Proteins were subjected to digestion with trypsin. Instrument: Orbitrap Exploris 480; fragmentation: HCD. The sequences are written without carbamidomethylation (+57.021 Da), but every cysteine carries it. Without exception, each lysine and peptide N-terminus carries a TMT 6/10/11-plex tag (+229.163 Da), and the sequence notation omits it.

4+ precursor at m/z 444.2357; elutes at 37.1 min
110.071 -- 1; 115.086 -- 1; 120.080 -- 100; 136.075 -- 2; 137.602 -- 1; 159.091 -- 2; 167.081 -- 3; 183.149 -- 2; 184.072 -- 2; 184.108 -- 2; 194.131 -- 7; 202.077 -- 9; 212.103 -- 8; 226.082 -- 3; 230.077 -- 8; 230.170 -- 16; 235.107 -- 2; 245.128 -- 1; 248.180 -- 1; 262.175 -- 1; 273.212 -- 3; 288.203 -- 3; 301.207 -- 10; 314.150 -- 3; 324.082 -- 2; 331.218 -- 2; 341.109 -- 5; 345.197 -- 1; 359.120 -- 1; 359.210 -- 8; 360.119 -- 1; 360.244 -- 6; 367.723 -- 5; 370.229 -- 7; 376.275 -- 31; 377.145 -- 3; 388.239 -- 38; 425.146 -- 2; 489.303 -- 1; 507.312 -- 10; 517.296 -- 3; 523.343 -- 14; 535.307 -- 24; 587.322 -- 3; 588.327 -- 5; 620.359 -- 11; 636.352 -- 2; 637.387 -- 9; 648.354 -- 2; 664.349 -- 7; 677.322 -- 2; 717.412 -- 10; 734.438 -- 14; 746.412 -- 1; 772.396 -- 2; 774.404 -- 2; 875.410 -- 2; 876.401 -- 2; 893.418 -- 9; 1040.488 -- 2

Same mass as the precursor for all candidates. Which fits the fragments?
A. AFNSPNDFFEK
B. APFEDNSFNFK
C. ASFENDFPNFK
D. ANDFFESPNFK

Best fit: C
Matches (b and y ions) = 3 for A, 5 for B, 12 for C and 8 for D.

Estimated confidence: very high
Explained peaks:
120.080	immonium F
184.108	internal PN-CO
212.103	internal PN
230.077	internal ND
230.170	cleaved tag
235.107	internal SF
245.128	internal FP
262.175	y_2^2
273.212	a_1
301.207	b_1
341.109	internal END-H2O
359.120	internal END
359.210	y_4-NH3^2
360.244	a_2
367.723	y_4^2
370.229	b_2-H2O
376.275	y_1
377.145	internal NDF
388.239	b_2
507.312	a_3
517.296	b_3-H2O
523.343	y_2
535.307	b_3
620.359	y_3-NH3
636.352	a_4
637.387	y_3
664.349	b_4
717.412	y_4-NH3
734.438	y_4
875.410	b_6-H2O
893.418	b_6
1040.488	b_7